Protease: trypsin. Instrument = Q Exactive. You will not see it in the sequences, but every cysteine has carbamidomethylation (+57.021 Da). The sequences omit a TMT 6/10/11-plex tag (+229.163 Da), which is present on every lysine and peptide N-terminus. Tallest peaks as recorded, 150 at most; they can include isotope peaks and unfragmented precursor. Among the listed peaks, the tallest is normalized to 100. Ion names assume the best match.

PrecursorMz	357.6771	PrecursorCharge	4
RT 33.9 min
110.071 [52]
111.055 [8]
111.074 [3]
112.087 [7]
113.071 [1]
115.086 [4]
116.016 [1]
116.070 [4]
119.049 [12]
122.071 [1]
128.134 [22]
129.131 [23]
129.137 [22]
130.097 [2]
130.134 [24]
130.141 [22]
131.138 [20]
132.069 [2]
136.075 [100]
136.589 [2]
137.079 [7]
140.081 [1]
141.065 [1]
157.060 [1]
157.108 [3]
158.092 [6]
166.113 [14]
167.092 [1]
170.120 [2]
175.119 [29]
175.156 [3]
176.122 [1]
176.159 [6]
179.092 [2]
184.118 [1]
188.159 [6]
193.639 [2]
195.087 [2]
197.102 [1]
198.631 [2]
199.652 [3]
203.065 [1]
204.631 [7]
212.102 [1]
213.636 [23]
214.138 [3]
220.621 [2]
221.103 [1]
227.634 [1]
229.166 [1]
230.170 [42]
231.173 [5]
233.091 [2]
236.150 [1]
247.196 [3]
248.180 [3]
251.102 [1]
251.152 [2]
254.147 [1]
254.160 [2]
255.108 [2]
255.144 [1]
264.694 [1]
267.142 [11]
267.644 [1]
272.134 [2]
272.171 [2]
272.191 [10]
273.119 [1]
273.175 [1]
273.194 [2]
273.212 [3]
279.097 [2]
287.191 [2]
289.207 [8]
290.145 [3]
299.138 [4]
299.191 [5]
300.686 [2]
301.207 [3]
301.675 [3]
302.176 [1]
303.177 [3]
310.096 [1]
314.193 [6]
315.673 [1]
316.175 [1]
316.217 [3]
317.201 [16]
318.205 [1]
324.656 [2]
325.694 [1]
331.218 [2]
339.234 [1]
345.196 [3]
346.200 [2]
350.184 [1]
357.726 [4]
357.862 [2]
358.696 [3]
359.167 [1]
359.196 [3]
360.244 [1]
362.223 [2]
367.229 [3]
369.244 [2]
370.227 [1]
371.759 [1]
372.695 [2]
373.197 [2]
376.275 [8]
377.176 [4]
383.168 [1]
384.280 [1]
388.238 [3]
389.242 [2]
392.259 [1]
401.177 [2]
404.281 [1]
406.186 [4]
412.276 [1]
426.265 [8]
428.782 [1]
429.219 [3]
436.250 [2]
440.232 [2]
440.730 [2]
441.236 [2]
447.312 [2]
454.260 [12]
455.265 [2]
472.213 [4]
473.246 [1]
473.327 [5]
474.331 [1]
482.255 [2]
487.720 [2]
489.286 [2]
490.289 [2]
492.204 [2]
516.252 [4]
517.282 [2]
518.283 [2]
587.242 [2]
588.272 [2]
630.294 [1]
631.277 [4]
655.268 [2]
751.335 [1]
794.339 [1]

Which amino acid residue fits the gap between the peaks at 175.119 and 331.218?
They sit 156.099 apart, and that matches arginine (R) (residue mass 156.101).

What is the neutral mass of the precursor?
Using (m/z − 1.00728) × 4, the mass is 1426.679 Da.

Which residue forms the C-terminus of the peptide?
Arginine, symbol R.

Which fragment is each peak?
y1: 175.119
y2: 331.218
y2 2+: 166.113
y4 2+: 267.142
y5 2+: 324.656
y6 2+: 406.186
y7 2+: 487.720
b1: 317.201
b2: 454.260
b2 2+: 227.634
y1-H2O: 157.108
y1-NH3: 158.092
y2-NH3: 314.193
y3-NH3: 429.219
y4-NH3: 516.252
y5-H2O: 630.294
y5-NH3: 631.277
y6-NH3: 794.339
b2-H2O: 436.250
a1: 289.207
a2: 426.265
internal DS: 203.065
internal YD-CO: 251.102
internal DR: 272.134
internal YD: 279.097
internal SDR: 359.167
imm H: 110.071
imm R-NH3: 112.087
imm Y: 136.075
whole tag: 230.170
reporter: 128.134
reporter: 129.131
reporter: 129.137
reporter: 130.134
reporter: 130.141
reporter: 131.138
imm H 13C: 111.074
imm Y 13C: 137.079
y1 13C: 176.122
whole tag 13C: 231.173
y4 2+ 13C: 267.644
b1 13C: 318.205
b2 13C: 455.265

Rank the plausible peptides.
- SHYYDSDRR | near certain